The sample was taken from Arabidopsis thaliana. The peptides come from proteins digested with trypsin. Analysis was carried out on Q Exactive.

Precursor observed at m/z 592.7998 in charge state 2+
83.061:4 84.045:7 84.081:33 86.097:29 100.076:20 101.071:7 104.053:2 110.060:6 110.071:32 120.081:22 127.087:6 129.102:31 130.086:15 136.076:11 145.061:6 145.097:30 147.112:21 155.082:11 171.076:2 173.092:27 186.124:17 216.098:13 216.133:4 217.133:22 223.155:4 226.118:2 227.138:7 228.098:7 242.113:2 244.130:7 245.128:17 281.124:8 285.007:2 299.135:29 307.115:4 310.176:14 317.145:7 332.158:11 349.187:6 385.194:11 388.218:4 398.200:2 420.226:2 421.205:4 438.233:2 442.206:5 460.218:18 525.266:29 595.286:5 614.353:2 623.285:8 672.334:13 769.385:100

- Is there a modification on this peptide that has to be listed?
  No modification to report.

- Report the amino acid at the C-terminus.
  Lysine, symbol K.

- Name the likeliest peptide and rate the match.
  ATSGVPFSQYK
Assignment confidence: secure

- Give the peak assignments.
  84.045 is immonium Q-NH3 | 84.081 is immonium K-NH3 | 101.071 is immonium Q | 120.081 is immonium F | 129.102 is y1-H2O+ | 130.086 is y1-NH3+ | 136.076 is immonium Y | 145.061 is int. SG | 145.097 is a2+ | 147.112 is y1+ | 155.082 is b2-H2O+ | 173.092 is b2+ | 216.098 is int. SQ | 217.133 is int. PF-CO | 226.118 is int. SGV-H2O | 242.113 is b3-H2O+ | 244.130 is int. SGV | 245.128 is int. PF | 299.135 is b4-H2O+ | 310.176 is y2+ | 317.145 is b4+ | 332.158 is int. PFS | 385.194 is y6++ | 398.200 is b5-H2O+ | 420.226 is y3-H2O+ | 421.205 is y3-NH3+ | 438.233 is y3+ | 460.218 is int. PFSQ | 525.266 is y4+ | 623.285 is int. PFSQY | 672.334 is y5+ | 769.385 is y6+

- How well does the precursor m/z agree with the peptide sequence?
  The calculated m/z comes out at 592.8009, for an error of -1.9 ppm.

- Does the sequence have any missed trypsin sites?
  The peptide contains none.

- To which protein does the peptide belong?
  Protein VAC14 homolog (VAC14, Q9ZU97), residues 622 to 632 (shared; other genes: 3).